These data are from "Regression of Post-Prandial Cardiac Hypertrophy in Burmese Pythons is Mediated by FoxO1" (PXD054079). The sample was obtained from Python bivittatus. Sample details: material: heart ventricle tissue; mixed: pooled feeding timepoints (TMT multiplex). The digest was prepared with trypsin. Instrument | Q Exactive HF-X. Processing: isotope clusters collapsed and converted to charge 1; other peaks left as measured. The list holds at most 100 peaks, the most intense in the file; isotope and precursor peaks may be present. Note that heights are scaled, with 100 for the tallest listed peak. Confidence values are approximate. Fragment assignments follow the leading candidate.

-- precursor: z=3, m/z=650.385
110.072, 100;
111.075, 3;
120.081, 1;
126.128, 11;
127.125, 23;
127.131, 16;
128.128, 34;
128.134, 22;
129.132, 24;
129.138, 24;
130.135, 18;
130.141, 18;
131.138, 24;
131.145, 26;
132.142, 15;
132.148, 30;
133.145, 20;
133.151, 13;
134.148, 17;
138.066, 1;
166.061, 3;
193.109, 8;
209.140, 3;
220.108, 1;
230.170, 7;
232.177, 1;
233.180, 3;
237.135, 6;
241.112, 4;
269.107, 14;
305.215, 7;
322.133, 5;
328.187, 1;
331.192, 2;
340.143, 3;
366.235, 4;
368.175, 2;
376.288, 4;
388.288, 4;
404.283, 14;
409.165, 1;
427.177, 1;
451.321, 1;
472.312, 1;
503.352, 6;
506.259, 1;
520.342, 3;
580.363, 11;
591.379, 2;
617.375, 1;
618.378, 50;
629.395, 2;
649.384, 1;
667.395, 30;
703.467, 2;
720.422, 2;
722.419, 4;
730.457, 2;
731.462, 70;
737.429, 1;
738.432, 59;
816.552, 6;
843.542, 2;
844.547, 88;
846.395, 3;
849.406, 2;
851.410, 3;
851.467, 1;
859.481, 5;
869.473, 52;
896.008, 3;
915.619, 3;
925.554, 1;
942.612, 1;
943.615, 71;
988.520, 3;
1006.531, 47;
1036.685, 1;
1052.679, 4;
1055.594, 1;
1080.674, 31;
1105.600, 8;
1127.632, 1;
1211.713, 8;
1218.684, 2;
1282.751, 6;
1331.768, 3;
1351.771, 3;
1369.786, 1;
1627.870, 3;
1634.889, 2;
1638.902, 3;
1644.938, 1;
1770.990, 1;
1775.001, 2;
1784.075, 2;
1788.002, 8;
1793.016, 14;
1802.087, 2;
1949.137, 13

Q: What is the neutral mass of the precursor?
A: Neutral mass: 1948.133 Da; formula: (m/z − 1.00728) × 3.

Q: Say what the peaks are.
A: 580.363 y2, 667.395 y3, 738.432 y4, 869.473 y5, 1006.531 y6, 1105.600 y7, 1218.684 y8, 1331.768 y9, 404.283 b1, 503.352 b2, 618.378 b3, 731.462 b4, 844.547 b5, 943.615 b6, 1080.674 b7, 1211.713 b8, 1282.751 b9, 1369.786 b10, 1802.087 b11, 649.384 y3-H2O, 720.422 y4-H2O, 851.467 y5-H2O, 988.520 y6-H2O, 1351.771 b10-H2O, 1784.075 b11-H2O, 376.288 a1, 703.467 a4, 816.552 a5, 915.619 a6, 1052.679 a7, 1949.137 parent, 209.140 int VH-CO, 237.135 int VH, 241.112 int HM-CO, 269.107 int HM, 328.187 int VDL, 340.143 int HMA, 368.175 int VHM, 427.177 int HMAS, 520.342 int SK[+304.2071], 591.379 int ASK[+304.2071], 722.419 int MASK[+304.2071], 110.072 immonium H, 305.215 cleaved tag, 126.128 tag reporter, 127.125 tag reporter, 127.131 tag reporter, 128.128 tag reporter, 128.134 tag reporter, 129.132 tag reporter, 129.138 tag reporter, 130.135 tag reporter, 130.141 tag reporter, 131.138 tag reporter, 131.145 tag reporter, 132.142 tag reporter, 132.148 tag reporter, 133.145 tag reporter, 133.151 tag reporter, 134.148 tag reporter, 111.075 immonium H iso1

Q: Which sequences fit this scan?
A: [+304.2071]-VVDLLVHMASK[+304.2071]E
Conf.: 99%

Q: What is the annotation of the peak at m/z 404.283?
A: m/z 404.283 represents b1, namely the first residue (V), charge 1+.

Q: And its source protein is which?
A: Glyceraldehyde-3-phosphate dehydrogenase (GAPDH, A0A9F2QX93), residues 322 to 333.